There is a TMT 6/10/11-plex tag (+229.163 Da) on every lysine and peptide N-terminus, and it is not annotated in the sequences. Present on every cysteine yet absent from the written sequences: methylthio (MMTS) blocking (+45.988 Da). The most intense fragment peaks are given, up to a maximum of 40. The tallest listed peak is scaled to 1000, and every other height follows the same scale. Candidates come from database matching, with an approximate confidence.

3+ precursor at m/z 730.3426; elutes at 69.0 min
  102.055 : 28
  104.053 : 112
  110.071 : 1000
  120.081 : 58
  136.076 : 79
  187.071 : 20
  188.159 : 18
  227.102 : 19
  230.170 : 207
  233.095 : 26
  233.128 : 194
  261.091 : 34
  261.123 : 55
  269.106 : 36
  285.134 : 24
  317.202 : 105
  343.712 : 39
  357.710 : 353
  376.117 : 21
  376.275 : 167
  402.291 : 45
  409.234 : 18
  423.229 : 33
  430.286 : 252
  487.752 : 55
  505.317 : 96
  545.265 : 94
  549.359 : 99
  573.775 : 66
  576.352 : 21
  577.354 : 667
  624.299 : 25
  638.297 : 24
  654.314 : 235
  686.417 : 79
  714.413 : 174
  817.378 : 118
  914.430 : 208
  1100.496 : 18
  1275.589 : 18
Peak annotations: y1 +K = 376.28, y2 +E = 505.32, y3 +C = 654.31, y4 +Y = 817.38, y5 +P = 914.43, y7 +GE = 1100.50, b1 +S = 317.20, b2 +L = 430.29, b3 +F = 577.35, b4 +H = 714.41, b4++ = 357.71, b5++ +M = 423.23, b6++ +E = 487.75, b7++ +D = 545.27, b8++ +G = 573.78, b9 +E = 1275.59, b9++ = 638.30, a2 = 402.29, a3 = 549.36, a4 = 686.42, int GE = 187.07, int EP = 227.10, int ME-CO = 233.10, int PY-CO = 233.13, int ME = 261.09, int PY = 261.12, int HM = 269.11, int FH = 285.13, int MED = 376.12, imm. E = 102.06, imm. M = 104.05, imm. H = 110.07, imm. F = 120.08, imm. Y = 136.08, whole tag = 230.17
Candidate: SLFHMEDGEPYCEK (confidence 0.99)
Precursor mass error: +0.7 ppm | Share of listed intensity explained: 98% | Bond coverage: 13 of 13 | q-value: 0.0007 | Termini: one end was not made by the enzyme

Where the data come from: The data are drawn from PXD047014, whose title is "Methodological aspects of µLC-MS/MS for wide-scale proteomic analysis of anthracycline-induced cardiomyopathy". The biological material was derived from Oryctolagus cuniculus. The sample: strain: New Zealand White; material: left ventricular myocardium; tmt channels: daunorubicin-treated and saline control, 3 animals each. Digestion was done with trypsin. Acquisition: HCD on Q Exactive.